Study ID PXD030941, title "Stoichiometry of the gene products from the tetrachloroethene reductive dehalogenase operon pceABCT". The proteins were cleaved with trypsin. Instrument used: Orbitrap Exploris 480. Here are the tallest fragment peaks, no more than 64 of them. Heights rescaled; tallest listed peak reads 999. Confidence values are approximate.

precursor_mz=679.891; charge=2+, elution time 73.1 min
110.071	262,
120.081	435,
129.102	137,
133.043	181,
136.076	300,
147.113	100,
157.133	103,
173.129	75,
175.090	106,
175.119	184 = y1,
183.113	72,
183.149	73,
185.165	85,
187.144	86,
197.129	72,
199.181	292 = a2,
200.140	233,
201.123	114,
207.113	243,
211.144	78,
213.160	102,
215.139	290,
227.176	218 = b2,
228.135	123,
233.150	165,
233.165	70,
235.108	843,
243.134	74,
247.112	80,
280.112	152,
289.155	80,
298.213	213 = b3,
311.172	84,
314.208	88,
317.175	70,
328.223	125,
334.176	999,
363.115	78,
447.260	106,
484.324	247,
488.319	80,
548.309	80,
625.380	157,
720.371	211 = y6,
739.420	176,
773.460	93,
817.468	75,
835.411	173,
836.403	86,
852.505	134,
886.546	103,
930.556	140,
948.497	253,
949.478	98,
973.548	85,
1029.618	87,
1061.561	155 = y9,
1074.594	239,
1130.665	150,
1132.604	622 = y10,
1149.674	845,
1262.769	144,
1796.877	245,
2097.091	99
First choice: IIAILDLETAMR
Probability: 0.99
Molecular formula: C60H107N15O18S; Calculated monoisotopic mass: 1357.7639 Da; Intensity explained: 16%; Backbone bonds with an ion: 4 of 11; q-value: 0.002; Neutral mass: 1357.767 Da; Order taken from the database: I4-D6, L7-M11
Further peaks fit a co-eluting peptide: NLTVLELSELVK (2+), giving 147.11 = y1, 228.14 = b2, 817.47 = y7, 930.56 = y8, 1029.62 = y9, 1130.67 = y10